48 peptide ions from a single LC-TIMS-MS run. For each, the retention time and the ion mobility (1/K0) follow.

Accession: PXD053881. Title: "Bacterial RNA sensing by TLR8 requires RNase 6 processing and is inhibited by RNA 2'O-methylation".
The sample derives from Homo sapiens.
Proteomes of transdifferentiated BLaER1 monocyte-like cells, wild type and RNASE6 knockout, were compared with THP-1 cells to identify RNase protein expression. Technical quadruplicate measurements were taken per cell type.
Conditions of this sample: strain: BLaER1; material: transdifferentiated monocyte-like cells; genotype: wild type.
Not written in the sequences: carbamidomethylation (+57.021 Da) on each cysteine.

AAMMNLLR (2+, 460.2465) RT 50.1 min; 1/K0 = 0.812
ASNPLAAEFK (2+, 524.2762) RT 42.6 min; 1/K0 = 0.844
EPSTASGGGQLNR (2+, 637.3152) RT 8.1 min; 1/K0 = 0.924
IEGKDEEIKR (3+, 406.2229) RT 6.1 min; 1/K0 = 0.749
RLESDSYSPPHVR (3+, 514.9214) RT 16.8 min; 1/K0 = 0.791
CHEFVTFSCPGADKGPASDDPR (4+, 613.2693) RT 38.9 min; 1/K0 = 0.911
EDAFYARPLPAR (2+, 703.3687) RT 36.1 min; 1/K0 = 0.985
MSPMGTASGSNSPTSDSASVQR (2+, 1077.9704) RT 27.0 min; 1/K0 = 1.159
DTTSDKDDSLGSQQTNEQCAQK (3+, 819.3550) RT 10.3 min; 1/K0 = 0.896
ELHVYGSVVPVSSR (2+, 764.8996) RT 43.1 min; 1/K0 = 1.022
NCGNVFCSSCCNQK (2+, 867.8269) RT 16.5 min; 1/K0 = 1.056
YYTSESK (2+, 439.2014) RT 5.9 min; 1/K0 = 0.808
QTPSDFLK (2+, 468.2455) RT 33.6 min; 1/K0 = 0.837
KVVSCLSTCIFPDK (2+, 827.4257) RT 50.3 min; 1/K0 = 1.080
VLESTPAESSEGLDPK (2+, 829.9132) RT 33.5 min; 1/K0 = 1.042
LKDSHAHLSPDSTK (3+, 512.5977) RT 4.5 min; 1/K0 = 0.804
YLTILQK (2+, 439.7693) RT 40.3 min; 1/K0 = 0.778
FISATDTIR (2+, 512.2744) RT 33.0 min; 1/K0 = 0.841
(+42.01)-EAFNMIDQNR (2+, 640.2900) RT 54.5 min; 1/K0 = 0.926
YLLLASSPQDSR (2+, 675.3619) RT 47.4 min; 1/K0 = 0.961
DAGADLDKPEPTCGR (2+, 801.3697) RT 15.7 min; 1/K0 = 1.026
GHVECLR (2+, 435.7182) RT 5.9 min; 1/K0 = 0.788
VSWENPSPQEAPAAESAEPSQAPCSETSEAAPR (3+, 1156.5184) RT 52.8 min; 1/K0 = 1.071
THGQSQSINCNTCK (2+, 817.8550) RT 4.2 min; 1/K0 = 1.020
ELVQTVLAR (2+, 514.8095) RT 44.3 min; 1/K0 = 0.865
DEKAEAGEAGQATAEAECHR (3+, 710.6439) RT 17.1 min; 1/K0 = 0.944
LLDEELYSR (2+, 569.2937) RT 44.7 min; 1/K0 = 0.874
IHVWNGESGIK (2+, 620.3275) RT 28.6 min; 1/K0 = 0.931
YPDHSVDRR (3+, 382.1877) RT 4.5 min; 1/K0 = 0.701
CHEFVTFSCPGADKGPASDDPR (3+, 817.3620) RT 39.0 min; 1/K0 = 0.903
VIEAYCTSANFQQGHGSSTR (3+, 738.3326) RT 29.0 min; 1/K0 = 0.964
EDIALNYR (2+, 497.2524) RT 33.3 min; 1/K0 = 0.845
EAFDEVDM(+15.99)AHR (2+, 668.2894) RT 19.5 min; 1/K0 = 0.930
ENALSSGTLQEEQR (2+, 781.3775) RT 25.2 min; 1/K0 = 1.006
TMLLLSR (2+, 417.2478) RT 45.2 min; 1/K0 = 0.772
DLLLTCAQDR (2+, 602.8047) RT 44.6 min; 1/K0 = 0.924
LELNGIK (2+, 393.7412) RT 22.2 min; 1/K0 = 0.735
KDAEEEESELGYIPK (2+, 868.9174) RT 40.4 min; 1/K0 = 1.074
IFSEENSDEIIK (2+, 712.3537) RT 45.5 min; 1/K0 = 0.948
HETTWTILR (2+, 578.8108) RT 37.7 min; 1/K0 = 0.907
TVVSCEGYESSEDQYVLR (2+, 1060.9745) RT 51.6 min; 1/K0 = 1.173
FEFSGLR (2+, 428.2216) RT 48.3 min; 1/K0 = 0.772
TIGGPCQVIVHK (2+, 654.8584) RT 24.2 min; 1/K0 = 0.954
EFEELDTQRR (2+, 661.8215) RT 20.0 min; 1/K0 = 0.951
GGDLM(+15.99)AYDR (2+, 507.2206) RT 14.5 min; 1/K0 = 0.819
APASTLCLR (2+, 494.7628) RT 24.3 min; 1/K0 = 0.825
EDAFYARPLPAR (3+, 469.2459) RT 36.1 min; 1/K0 = 0.822
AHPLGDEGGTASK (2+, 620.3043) RT 6.2 min; 1/K0 = 0.911